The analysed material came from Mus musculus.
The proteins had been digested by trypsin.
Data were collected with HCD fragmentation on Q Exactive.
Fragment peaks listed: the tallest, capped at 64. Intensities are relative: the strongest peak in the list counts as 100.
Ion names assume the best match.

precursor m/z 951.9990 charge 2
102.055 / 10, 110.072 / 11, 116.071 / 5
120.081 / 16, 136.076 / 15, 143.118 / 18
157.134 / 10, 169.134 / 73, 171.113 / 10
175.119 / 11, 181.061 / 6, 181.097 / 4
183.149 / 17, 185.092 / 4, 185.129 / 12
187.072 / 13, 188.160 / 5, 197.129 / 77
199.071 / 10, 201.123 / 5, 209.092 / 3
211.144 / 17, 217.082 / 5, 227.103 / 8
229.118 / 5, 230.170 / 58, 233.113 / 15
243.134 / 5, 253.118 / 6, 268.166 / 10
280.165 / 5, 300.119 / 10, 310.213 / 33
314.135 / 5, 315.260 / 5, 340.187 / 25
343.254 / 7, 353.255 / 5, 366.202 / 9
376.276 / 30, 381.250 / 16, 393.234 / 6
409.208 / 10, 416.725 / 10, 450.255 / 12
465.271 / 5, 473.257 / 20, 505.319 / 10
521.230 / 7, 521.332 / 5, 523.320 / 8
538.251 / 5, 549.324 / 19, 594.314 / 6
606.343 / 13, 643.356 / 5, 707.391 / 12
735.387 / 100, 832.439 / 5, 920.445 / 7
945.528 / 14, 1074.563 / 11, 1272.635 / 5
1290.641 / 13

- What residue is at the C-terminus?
  Aspartate, i.e. D.

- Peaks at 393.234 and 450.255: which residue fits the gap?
  Observed 57.021, residue mass 57.021, matched to glycine (G).

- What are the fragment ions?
  102.055: E immonium
136.076: Y immonium
230.170: cleaved tag
233.113: y2
310.213: int(PVL)
314.135: int(SEP)
340.187: int(EPL)
381.250: int(PVLA)
393.234: b1
450.255: b2
521.332: a3
549.324: b3
606.343: b4
707.391: a5
735.387: b5
832.439: b6
945.528: b7
1074.563: b8
1272.635: b10-H2O
1290.641: b10

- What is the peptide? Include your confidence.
  1. [+229.1629]-YGVGEPLESEPVLAVD, 99%